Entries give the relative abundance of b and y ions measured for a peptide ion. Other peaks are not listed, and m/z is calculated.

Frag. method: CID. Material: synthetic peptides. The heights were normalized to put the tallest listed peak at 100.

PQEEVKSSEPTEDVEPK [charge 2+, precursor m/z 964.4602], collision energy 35
355.161;23 b3+,
373.208;3 y3+,
443.219;5 b8++,
472.277;20 y4+,
484.204;22 b4+,
522.248;1 y9++,
556.267;2 b10++,
583.272;30 b5+,
587.304;11 y5+,
609.280;1 y11++,
671.312;10 b12++,
673.328;2 y12++,
711.367;19 b6+,
716.346;3 y6+,
722.862;2 y13++,
728.826;7 b13++,
778.360;4 b14++,
787.383;2 y14++,
798.399;8 b7+,
817.394;3 y7+,
842.881;19 b15++,
851.905;18 y15++,
885.431;10 b8+,
891.407;5 b16++,
914.447;77 y8+,
1014.474;46 b9+,
1043.489;15 y9+,
1111.527;1 b10+,
1130.521;37 y10+,
1212.574;3 b11+,
1217.553;100 y11+,
1341.617;11 b12+,
1345.648;53 y12+,
1444.717;18 y13+,
1456.644;31 b13+,
1555.712;18 b14+,
1573.759;7 y14+,
1684.755;62 b15+,
1702.802;6 y15+,
1781.808;1 b16+

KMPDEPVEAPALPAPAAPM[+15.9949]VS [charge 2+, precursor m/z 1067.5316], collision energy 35
352.154;1 y3+,
357.195;1 b3+,
449.206;29 y4+,
472.222;2 b4+,
520.244;7 y5+,
583.282;7 b11++,
591.281;1 y6+,
601.265;3 b5+,
688.333;38 y7+,
688.350;38 b13++,
698.318;1 b6+,
759.371;3 y8+,
772.395;1 b15++,
797.386;4 b7+,
843.432;6 b17++,
856.423;100 y9+,
891.958;1 b18++,
926.429;21 b8+,
965.476;25 b19++,
969.507;13 y10+,
997.466;57 b9+,
1015.010;86 b20++,
1040.544;8 y11+,
1094.519;1 b10+,
1137.597;42 y12+,
1165.556;11 b11+,
1208.634;16 y13+,
1278.640;96 b12+,
1337.677;4 y14+,
1375.693;2 b13+,
1446.730;42 b14+,
1533.798;5 y16+,
1543.782;1 b15+,
1614.820;8 b16+,
1662.841;2 y17+,
1685.857;49 b17+,
1782.909;1 b18+,
1874.920;2 y19+

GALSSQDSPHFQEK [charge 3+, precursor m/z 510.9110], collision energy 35
147.113;1 y1+,
242.150;10 b3+,
276.145;1 y4++,
276.155;1 y2+,
329.182;7 b4+,
344.674;1 y5++,
393.201;2 y6++,
404.214;1 y3+,
416.214;1 b5+,
436.717;11 y7++,
494.230;5 y8++,
544.273;1 b6+,
551.282;1 y4+,
558.259;9 y9++,
601.775;33 y10++,
628.289;1 b12++,
645.291;100 y11++,
659.299;2 b7+,
688.341;1 y5+,
692.810;7 b13++,
701.833;45 y12++,
737.352;1 y13++,
746.332;1 b8+,
785.394;1 y6+,
843.384;1 b9+,
872.426;1 y7+,
987.453;1 y8+,
1115.512;1 y9+,
1202.544;1 y10+

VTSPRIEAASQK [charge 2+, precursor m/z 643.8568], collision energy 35
201.123;4 b2+,
275.171;7 y2+,
288.155;1 b3+,
317.164;2 y6++,
362.203;32 y3+,
385.208;2 b4+,
427.740;5 b8++,
433.241;14 y4+,
463.259;7 b9++,
500.283;33 y9++,
504.278;41 y5+,
506.775;9 b10++,
541.309;10 b5+,
543.799;56 y10++,
570.804;12 b11++,
594.323;40 y11++,
633.320;9 y6+,
654.393;8 b6+,
746.404;7 y7+,
783.436;63 b7+,
854.473;35 b8+,
902.505;11 y8+,
925.510;89 b9+,
999.558;13 y9+,
1012.542;70 b10+,
1086.590;17 y10+,
1140.601;100 b11+,
1187.638;3 y11+

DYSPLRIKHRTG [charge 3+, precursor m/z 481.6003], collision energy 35
167.098;1 y3++,
177.087;1 y2+,
235.627;5 y4++,
279.098;12 b2+,
299.675;1 y5++,
333.188;1 y3+,
356.217;1 y6++,
366.130;6 b3+,
423.229;1 b7++,
434.267;2 y7++,
463.182;6 b4+,
470.247;18 y4+,
487.277;1 b8++,
490.809;2 y8++,
539.336;59 y9++,
576.266;1 b5+,
582.852;100 y10++,
598.342;2 y5+,
664.383;2 y11++,
684.381;1 b11++,
711.426;1 y6+,
732.367;1 b6+,
845.452;1 b7+,
867.527;1 y7+,
973.547;1 b8+

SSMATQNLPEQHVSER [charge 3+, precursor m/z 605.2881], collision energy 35
175.071;1 b2+,
175.119;1 y1+,
196.100;1 y3++,
304.162;1 y2+,
306.112;4 b3+,
314.164;1 y5++,
377.149;7 b4+,
378.193;3 y6++,
391.194;3 y3+,
478.197;3 b5+,
490.262;2 y4+,
491.241;100 y8++,
547.783;83 y9++,
604.805;1 y10++,
627.321;2 y5+,
662.801;1 b12++,
668.834;26 y11++,
712.335;1 b13++,
719.358;51 y12++,
720.298;41 b7+,
754.876;84 y13++,
755.379;84 y6+,
820.373;46 b15++,
820.396;46 y14++,
833.382;11 b8+,
863.912;1 y15++,
884.422;1 y7+,
930.435;1 b9+,
981.475;7 y8+,
1059.478;1 b10+,
1094.559;1 y9+,
1187.536;1 b11+,
1208.602;1 y10+,
1336.660;1 y11+

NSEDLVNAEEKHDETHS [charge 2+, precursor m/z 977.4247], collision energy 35
331.125;2 b3+,
344.156;7 y3+,
446.152;9 b4+,
473.199;10 y4+,
556.236;6 y9++,
559.236;10 b5+,
588.226;18 y5+,
615.286;1 b11++,
648.776;3 y11++,
658.304;17 b6+,
698.310;10 y12++,
725.285;56 y6+,
741.329;4 b13++,
754.852;59 y13++,
772.347;5 b7+,
805.850;4 b14++,
812.366;25 y14++,
843.384;12 b8+,
853.380;48 y7+,
856.374;10 b15++,
876.887;8 y15++,
920.403;19 y16++,
924.903;98 b16++,
982.422;3 y8+,
1101.469;12 b10+,
1111.465;32 y9+,
1182.502;36 y10+,
1229.564;9 b11+,
1296.545;100 y11+,
1366.623;2 b12+,
1395.614;27 y12+,
1481.650;28 b13+,
1508.698;8 y13+,
1610.693;17 b14+,
1623.724;3 y14+,
1711.741;13 b15+,
1752.767;1 y15+

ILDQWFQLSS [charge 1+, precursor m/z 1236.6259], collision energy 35
434.225;1 y4+,
470.261;2 b4+,
581.293;3 y5+,
656.340;10 b5+,
767.372;8 y6+,
803.409;18 b6+,
895.431;4 y7+,
931.467;52 b7+,
1010.458;4 y8+,
1044.551;100 b8+,
1123.542;1 y9+,
1131.583;48 b9+